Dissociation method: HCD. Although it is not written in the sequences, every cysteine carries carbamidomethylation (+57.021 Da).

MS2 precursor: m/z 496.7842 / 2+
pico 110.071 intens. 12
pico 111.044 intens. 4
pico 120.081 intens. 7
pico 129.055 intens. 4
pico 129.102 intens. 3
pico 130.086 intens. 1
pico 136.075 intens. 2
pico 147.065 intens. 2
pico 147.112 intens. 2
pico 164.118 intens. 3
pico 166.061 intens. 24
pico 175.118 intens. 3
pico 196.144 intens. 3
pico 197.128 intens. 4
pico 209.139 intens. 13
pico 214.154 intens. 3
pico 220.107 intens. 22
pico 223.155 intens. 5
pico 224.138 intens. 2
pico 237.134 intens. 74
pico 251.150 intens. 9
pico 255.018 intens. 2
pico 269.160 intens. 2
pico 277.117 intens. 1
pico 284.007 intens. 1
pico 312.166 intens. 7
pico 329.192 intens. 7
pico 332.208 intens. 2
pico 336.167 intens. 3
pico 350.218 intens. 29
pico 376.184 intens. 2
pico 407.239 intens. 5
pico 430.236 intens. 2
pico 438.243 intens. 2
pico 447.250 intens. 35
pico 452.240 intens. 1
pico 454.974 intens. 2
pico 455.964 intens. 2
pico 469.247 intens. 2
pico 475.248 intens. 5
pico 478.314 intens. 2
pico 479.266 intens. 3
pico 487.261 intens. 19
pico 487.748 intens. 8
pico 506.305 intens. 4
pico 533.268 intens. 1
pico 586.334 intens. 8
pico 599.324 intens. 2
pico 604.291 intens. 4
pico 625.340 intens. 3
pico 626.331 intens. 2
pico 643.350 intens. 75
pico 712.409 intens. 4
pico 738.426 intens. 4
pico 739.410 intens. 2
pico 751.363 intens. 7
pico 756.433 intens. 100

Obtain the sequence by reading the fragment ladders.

Neutral precursor mass: 991.554 Da, from m/z 496.7842 at charge 2+.

y ladder (C-terminus first), start = water + proton (19.018):
y1 175.118: +156.100 = R
y3 329.192: +154.074 = perhaps G + P (order unknown)
y4 430.236: +101.044 = T
y5 487.261: +57.025 = G
y6 586.334: +99.073 = V
y7 643.350: +57.016 = G
y8 756.433: +113.083 = L/I
MH+ exceeds the last y ion by 236.13, corresponding to perhaps H + V (order unknown)

b ions, from the N-terminus, starting at a proton (1.007):
b2 237.134: +236.127 = perhaps H + V (order unknown)
b3 350.218: +113.084 = L/I
b4 407.239: +57.021 = G
b5 506.305: +99.066 = V

From these steps alone: <236.127>LGVGT<154.074>R. Leu and Ile weigh the same, so both are written L.

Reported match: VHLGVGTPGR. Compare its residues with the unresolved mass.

236.127 Da is VH, whose residues add up to 236.127.
154.074 Da is PG, whose residues add up to 154.074.
The whole peptide comes to 991.556 Da, against 991.554 measured.

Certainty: very high
Explained peaks:
175.12  y(1) +R
329.19  y(3) +PG
430.24  y(4) +T
487.26  y(5) +G
586.33  y(6) +V
643.35  y(7) +G
756.43  y(8) +L
447.25  y(9)^2 +H
237.13  b(2) +VH
350.22  b(3) +L
407.24  b(4) +G
506.31  b(5) +V
312.17  y(3)-NH3
469.25  y(5)-H2O
625.34  y(7)-H2O
738.43  y(8)-H2O
739.41  y(8)-NH3
438.24  y(9)-H2O^2
332.21  b(3)-H2O
209.14  a(2)
478.31  a(5)
223.16  internal-HL-CO
251.15  internal-HL
110.07  imm. H